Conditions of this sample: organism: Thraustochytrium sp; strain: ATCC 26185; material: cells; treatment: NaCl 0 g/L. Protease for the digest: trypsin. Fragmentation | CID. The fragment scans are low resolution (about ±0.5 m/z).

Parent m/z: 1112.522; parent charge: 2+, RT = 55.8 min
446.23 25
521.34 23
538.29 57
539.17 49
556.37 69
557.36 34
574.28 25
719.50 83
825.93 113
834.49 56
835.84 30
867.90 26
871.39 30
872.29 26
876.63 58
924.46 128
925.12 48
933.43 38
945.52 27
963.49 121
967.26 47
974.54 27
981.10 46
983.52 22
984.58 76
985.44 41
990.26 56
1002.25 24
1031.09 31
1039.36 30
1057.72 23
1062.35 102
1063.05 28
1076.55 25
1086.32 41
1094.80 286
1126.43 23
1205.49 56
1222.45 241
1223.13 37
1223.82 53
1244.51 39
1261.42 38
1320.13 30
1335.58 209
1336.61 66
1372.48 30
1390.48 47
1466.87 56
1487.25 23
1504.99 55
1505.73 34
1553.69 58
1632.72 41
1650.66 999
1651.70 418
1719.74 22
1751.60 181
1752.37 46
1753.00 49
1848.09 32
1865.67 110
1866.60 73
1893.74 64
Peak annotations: 446.23 [y4], 719.50 [y6], 834.49 [y7], 963.49 [y8], 1062.35 [y9], 1222.45 [y10], 1335.58 [y11], 1553.69 [y13], 1650.66 [y14], 825.93 [y14²⁺], 1751.60 [y15], 1865.67 [y16], 933.43 [y16²⁺], 574.28 [b6], 1002.25 [b10], 1261.42 [b12], 1390.48 [b13], 1505.73 [b14], 1893.74 [b17], 945.52 [y8-H2O], 1205.49 [y10-NH3], 1632.72 [y14-H2O], 924.46 [y16-H2O²⁺], 556.37 [b6-H2O], 871.39 [b9-H2O], 984.58 [b10-H2O], 1244.51 [b12-NH3], 1372.48 [b13-H2O], 974.54 [a10], 1336.61 [y11+i], 1651.70 [y14+i], 1866.60 [y16+i]
Peptide call: GSTINTPSMLC[+57.0215]VEDC[+57.0215]LDALK, 0.99
Mods: carbamidomethylation on C11 and carbamidomethylation on C15
Backbone bonds with an ion: 12 of 19
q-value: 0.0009
Neutral mass: 2223.029 Da